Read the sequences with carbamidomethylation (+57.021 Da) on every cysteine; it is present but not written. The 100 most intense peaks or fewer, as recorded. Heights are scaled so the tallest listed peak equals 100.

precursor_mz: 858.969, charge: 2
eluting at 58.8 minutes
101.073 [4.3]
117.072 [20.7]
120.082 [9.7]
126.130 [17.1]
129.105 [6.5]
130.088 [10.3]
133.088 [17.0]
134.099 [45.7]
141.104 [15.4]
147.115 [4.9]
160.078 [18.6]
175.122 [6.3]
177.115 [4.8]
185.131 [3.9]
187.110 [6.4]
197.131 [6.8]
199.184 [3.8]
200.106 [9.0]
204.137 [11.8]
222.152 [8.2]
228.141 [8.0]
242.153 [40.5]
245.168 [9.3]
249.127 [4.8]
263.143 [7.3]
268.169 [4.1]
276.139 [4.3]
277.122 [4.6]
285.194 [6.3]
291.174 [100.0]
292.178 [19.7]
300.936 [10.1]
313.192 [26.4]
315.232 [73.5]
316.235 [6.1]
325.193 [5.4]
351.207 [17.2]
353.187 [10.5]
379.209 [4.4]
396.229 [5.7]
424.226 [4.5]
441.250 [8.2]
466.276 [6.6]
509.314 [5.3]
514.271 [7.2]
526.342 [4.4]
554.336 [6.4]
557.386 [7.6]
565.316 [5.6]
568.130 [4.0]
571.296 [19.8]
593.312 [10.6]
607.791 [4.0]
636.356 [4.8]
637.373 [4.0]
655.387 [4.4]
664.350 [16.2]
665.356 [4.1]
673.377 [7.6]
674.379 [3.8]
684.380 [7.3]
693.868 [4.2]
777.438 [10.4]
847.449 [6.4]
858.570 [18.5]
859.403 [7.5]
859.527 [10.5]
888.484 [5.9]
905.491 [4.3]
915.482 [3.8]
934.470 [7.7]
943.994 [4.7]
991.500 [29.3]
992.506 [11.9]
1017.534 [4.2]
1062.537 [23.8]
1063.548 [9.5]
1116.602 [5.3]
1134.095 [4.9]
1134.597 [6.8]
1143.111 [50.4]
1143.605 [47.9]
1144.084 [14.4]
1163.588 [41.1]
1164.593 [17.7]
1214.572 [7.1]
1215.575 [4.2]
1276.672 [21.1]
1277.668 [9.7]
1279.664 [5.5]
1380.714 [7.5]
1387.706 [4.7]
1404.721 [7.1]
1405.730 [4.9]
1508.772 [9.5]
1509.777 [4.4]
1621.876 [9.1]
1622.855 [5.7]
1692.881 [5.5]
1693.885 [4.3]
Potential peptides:
* GALAQLTAGSYLGYFGK, good, 90%
PTMs: none | Monoisotopic mass: 1715.8883 Da | Share of listed intensity explained: 34% | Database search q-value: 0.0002 | Species: Carnobacterium divergens | Order taken from the database: G1-L3
Annotated peaks: 147.115 = y1 | 204.137 = y2 | 351.207 = y3 | 514.271 = y4 | 571.296 = y5 | 684.380 = y6 | 847.449 = y7 | 934.470 = y8 | 991.500 = y9 | 1062.537 = y10 | 1163.588 = y11 | 1276.672 = y12 | 1404.721 = y13 | 242.153 = b3 | 313.192 = b4 | 441.250 = b5 | 554.336 = b6 | 655.387 = b7 | 129.105 = y1-H2O | 130.088 = y1-NH3 | 187.110 = y2-NH3 | 1387.706 = y13-NH3 | 693.868 = y13-H2O 2+ | 424.226 = b5-NH3 | 637.373 = b7-H2O | 101.073 = a2 | 285.194 = a4 | 526.342 = a6 | 120.082 = immonium F | 992.506 = y9 isotope | 1063.548 = y10 isotope | 1164.593 = y11 isotope | 1277.668 = y12 isotope | 1405.730 = y13 isotope

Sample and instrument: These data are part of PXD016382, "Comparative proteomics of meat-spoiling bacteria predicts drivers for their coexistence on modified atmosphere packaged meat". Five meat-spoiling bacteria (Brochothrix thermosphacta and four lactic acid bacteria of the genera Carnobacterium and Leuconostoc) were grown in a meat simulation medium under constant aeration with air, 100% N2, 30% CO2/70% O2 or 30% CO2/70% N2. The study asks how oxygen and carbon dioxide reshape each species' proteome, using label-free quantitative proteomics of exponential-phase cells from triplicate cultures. Experimental condition: material: bacterial cells; medium: meat simulation medium; time: exponential growth phase. Proteolysis was carried out with trypsin. Instrument and fragmentation method: Q Exactive HF-X, HCD.